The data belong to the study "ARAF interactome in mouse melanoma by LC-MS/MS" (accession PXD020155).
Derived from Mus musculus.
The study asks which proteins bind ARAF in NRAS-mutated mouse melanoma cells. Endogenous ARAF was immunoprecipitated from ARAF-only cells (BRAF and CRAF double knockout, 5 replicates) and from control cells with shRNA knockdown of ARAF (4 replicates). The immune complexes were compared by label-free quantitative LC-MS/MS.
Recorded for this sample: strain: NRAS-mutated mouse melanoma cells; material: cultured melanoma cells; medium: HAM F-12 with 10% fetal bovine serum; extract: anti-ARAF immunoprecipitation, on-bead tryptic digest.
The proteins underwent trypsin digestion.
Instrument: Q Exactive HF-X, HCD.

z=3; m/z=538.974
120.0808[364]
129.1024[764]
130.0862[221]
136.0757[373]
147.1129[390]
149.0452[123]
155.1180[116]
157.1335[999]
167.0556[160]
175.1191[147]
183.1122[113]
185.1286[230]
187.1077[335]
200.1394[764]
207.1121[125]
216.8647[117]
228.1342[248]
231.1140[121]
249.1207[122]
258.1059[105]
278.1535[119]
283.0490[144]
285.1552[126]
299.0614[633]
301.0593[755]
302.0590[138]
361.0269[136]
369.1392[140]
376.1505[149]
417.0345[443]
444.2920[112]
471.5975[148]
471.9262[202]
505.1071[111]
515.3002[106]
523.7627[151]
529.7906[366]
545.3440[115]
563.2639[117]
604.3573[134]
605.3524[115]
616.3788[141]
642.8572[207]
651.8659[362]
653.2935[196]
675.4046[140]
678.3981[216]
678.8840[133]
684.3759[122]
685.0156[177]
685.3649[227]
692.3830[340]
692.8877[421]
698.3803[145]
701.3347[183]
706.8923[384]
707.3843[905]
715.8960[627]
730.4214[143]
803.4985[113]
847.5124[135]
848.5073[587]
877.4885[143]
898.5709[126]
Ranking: {"ALQEQLEKAKESLK": 0.90}
Modified residues: none
Source protein: Pinin (Pnn, O35691)
Neutral mass: 1613.900 Da
Stretches of unproven order: A1-L2, E4-E7, A9-L13
Labelled peaks:
* 147.1129 = y1
* 675.4046 = y6
* 803.4985 = y7
* 651.8659 = y11^2+
* 715.8960 = y12^2+
* 185.1286 = b2
* 129.1024 = y1-H2O
* 130.0862 = y1-NH3
* 642.8572 = y11-H2O^2+
* 706.8923 = y12-H2O^2+
* 707.3843 = y12-NH3^2+
* 157.1335 = a2